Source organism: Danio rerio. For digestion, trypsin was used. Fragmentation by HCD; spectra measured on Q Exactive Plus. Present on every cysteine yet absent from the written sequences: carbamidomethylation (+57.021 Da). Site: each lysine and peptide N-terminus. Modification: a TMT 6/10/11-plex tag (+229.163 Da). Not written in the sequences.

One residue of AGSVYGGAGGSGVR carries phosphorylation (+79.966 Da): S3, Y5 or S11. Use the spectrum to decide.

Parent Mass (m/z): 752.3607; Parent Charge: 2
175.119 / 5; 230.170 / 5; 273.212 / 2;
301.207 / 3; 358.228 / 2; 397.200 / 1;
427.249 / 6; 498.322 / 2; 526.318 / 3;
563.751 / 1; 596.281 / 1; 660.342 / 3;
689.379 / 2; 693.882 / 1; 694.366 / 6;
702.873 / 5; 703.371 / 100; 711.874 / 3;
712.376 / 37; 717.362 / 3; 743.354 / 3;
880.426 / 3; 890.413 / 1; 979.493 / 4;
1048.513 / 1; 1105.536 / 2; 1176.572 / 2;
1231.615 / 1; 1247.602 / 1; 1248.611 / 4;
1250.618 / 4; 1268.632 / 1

The modification is assigned to S3: AGS(+79.97)VYGGAGGSGVR. The evidence from y10 at 880.426 and y11 at 979.493 fits S3 and not Y5. What is seen for y9 at 717.362, y10 at 880.426 and y11 at 979.493 fits S3 and does not fit S11.

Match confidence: almost certain, 99%
Ions assigned:
175.119: y1
230.170: tag ion
273.212: a1
301.207: b1
358.228: b2
427.249: b3-H3PO4
526.318: b4-H3PO4
660.342: y8
689.379: b5-H3PO4
703.371: prec-H3PO4++
717.362: y9
743.354: prec-H2O++
880.426: y10
979.493: y11
1048.513: y12-H3PO4
1105.536: y13-H3PO4
1231.615: b13-H3PO4